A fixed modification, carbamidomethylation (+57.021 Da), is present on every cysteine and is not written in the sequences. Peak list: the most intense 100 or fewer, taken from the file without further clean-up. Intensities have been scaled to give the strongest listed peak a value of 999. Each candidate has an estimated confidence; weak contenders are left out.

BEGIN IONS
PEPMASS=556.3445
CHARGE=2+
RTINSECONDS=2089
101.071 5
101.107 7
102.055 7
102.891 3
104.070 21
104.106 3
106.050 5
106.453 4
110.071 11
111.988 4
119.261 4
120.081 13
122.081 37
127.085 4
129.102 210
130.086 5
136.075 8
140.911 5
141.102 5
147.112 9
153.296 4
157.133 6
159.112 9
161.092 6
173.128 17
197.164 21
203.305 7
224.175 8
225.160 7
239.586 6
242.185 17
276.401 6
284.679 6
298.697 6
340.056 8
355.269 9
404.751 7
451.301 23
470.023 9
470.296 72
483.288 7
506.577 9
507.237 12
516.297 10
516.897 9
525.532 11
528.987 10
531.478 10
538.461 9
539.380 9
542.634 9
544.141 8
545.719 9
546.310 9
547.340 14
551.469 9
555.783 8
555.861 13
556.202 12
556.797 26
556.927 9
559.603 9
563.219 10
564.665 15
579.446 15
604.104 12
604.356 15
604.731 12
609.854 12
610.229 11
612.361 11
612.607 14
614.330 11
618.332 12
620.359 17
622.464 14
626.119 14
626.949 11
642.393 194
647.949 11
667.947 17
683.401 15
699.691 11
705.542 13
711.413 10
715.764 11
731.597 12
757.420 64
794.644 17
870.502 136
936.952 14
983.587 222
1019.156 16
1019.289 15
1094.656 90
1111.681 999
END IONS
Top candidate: KLLDPERKL
Certainty: moderate, 65%
Not ruled out: KLLDPIREK, very weak, 20%
More than one sequence is compatible with the scan.
Annotation for the leading candidate:
m/z 101.107: a1
m/z 102.055: immonium E
m/z 224.175: b2-H2O
m/z 225.160: b2-NH3
m/z 242.185: b2
m/z 355.269: b3
m/z 470.296: b4
m/z 483.288: y8-H2O²⁺
m/z 547.340: precursor-H2O²⁺
m/z 642.393: y5
m/z 757.420: y6
m/z 870.502: y7
m/z 983.587: y8
m/z 1111.681: precursor

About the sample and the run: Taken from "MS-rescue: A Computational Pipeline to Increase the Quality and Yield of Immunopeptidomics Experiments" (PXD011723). This one is from Homo sapiens. The peptides were measured without protease digestion. Run on Orbitrap Fusion Lumos.